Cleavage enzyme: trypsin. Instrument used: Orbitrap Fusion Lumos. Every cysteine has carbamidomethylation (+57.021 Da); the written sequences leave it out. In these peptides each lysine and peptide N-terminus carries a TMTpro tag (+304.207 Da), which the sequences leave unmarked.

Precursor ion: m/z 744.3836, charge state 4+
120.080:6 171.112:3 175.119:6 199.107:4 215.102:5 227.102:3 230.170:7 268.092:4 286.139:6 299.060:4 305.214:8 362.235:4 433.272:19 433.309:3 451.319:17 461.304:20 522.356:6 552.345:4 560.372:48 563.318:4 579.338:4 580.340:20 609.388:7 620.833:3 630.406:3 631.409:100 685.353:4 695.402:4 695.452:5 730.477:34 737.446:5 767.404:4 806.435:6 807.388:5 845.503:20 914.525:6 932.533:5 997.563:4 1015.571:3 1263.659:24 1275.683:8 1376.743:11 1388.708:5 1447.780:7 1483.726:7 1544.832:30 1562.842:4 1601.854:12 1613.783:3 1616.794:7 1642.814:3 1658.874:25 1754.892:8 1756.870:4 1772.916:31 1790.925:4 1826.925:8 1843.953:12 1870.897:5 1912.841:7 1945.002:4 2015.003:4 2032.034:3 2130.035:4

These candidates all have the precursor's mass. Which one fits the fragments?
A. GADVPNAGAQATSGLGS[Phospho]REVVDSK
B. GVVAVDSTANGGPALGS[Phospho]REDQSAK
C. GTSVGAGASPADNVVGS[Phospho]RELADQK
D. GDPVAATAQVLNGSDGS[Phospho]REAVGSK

Answer: B

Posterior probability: 99%
Peak identities:
internal VA	171.112
internal VD	215.102
internal AVD	286.139
whole tag	305.214
b1	362.235
a2	433.309
y1	451.319
b2	461.304
y2	522.356
b3	560.372
y3	609.388
b4	631.409
b5	730.477
y4	737.446
b6	845.503
b7-H2O	914.525
b7	932.533
b8-H2O	1015.571
y9-H3PO4	1263.659
b11	1275.683
y10-H3PO4	1376.743
y11-H3PO4	1447.780
y12-H3PO4	1544.832
y13-H3PO4	1601.854
y12	1642.814
y14-H3PO4	1658.874
y15-H3PO4	1772.916
y16-H3PO4	1843.953
y15	1870.897
y17-H3PO4	1945.002
y18-H3PO4	2032.034